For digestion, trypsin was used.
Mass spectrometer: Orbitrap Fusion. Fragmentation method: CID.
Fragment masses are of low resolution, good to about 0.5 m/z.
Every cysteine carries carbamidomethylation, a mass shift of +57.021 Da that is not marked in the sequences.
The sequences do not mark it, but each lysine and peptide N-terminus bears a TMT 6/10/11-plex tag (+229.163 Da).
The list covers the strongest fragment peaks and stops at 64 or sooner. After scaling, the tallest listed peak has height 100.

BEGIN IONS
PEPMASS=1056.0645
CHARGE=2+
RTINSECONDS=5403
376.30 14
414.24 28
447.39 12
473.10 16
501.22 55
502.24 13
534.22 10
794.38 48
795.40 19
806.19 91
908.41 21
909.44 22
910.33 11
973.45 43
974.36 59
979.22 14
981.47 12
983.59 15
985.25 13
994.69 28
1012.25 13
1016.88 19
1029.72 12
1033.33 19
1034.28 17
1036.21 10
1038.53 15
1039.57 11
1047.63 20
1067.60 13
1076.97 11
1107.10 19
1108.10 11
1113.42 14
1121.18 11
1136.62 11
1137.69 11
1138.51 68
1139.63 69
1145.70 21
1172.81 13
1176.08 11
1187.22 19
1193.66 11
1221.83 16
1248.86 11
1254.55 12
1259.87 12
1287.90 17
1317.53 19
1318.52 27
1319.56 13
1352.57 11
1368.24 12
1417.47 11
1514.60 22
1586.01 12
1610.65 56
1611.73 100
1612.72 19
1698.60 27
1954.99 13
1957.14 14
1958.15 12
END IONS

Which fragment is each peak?
376.30 y1 | 534.22 y3 | 794.38 y5 | 908.41 y6 | 1138.51 y8 | 1610.65 y12 | 806.19 y12 2+ | 414.24 b2 | 501.22 b3 | 973.45 b7 | 1317.53 b10 | 473.10 a3 | 502.24 b3 13C | 795.40 y5 13C

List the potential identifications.
ALSPPYDTENPYSAK (fairly high)

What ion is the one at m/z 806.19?
That peak, m/z 806.19, is y12 2+: the last 12 residues (PPYDTENPYSAK), charge 2+.

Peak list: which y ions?
y1, y3, y5, y6, y8 and y12.

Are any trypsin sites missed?
There are none.

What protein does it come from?
Netrin-4 (NTN4, Q9HB63), residues 200 to 214.